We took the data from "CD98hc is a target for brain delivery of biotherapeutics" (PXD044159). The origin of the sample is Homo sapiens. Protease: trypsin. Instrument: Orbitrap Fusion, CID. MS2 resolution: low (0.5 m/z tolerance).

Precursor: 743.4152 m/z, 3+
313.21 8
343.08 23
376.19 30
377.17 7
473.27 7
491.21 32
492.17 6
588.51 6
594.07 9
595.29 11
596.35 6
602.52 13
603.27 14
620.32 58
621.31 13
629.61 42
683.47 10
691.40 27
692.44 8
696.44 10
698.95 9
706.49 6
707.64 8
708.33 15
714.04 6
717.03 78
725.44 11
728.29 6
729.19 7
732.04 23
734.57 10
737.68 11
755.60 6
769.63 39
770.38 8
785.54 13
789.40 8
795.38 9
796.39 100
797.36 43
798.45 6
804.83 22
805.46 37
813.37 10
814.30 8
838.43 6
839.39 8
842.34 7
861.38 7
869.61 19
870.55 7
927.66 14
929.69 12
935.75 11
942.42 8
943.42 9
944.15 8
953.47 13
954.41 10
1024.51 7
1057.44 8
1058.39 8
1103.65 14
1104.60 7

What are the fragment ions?
796.39	b5
717.03	y11^2+
620.32	y3
797.36	b5 M+1
629.61	b10-H2O^2+
769.63	b12^2+
491.21	y2
376.19	y1
691.40	y4
343.08	b1
804.83	b13^2+
869.61	b14^2+
603.27	y3-NH3 or b9^2+
1103.65	b8
621.31	y3 M+1
953.47	y6
737.68	prec-H2O^3+
954.41	y6 M+1
683.47	b4
943.42	y15^2+
692.44	y4 M+1
1104.60	b8 M+1
1024.51	y7
473.27	y2-H2O
377.17	y1 M+1
492.17	y2 M+1
838.43	y5

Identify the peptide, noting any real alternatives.
[TMT6plex]-IPENLPPLTADFAEDK[TMT6plex] 99%

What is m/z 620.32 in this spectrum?
mz=620.32; ion=y3; description=the last 3 residues (EDK), charge 1+

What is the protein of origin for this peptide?
Albumin (ALB, P02769, Bos taurus), residues 321 to 336.

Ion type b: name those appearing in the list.
b1, b4, b5, b8, b12, b13 and b14.